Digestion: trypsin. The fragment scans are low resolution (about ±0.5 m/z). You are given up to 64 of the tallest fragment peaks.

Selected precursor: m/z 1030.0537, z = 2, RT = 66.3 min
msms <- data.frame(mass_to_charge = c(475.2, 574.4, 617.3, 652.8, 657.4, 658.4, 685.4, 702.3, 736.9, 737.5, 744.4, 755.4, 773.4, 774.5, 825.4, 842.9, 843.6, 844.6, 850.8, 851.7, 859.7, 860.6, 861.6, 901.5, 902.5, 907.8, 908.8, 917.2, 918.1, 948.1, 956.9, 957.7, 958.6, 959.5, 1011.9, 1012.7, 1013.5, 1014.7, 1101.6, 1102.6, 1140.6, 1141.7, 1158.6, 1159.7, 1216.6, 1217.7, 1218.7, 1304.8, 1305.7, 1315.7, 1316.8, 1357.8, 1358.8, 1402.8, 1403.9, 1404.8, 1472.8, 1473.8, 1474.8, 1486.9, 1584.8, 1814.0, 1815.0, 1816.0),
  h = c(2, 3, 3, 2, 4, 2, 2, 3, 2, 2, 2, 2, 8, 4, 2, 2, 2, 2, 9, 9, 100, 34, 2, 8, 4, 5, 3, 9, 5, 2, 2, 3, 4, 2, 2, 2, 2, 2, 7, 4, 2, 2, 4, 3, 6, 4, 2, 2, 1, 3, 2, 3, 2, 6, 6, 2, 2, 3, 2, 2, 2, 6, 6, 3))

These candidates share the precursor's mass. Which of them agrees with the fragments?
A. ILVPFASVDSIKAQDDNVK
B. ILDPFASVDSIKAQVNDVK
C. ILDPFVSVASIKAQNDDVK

Answer: B
Matched b and y ion counts: 7 for A, 25 for B and 8 for C.

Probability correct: 0.99
Assignments:
- y4+, 475.2
- y5+, 574.4
- b6+, 657.4
- y6+, 702.3
- y14++, 737.5
- b7+, 744.4
- y7+, 773.4
- y7+ isotope, 774.5
- b8-H2O+, 825.4
- b8+, 843.6
- y16-H2O++, 850.8
- y16++, 859.7
- y8+, 901.5
- y8+ isotope, 902.5
- y17++, 917.2
- b9+, 958.6
- b9+ isotope, 959.5
- y9+, 1014.7
- y10+, 1101.6
- y10+ isotope, 1102.6
- b11-H2O+, 1140.6
- b11-H2O+ isotope, 1141.7
- b11+, 1158.6
- b11+ isotope, 1159.7
- y11+, 1216.6
- y11+ isotope, 1217.7
- y12+, 1315.7
- y12+ isotope, 1316.8
- b13+, 1357.8
- b13+ isotope, 1358.8
- y13+, 1402.8
- y13+ isotope, 1403.9
- y14+, 1473.8
- y14+ isotope, 1474.8
- b17+, 1814.0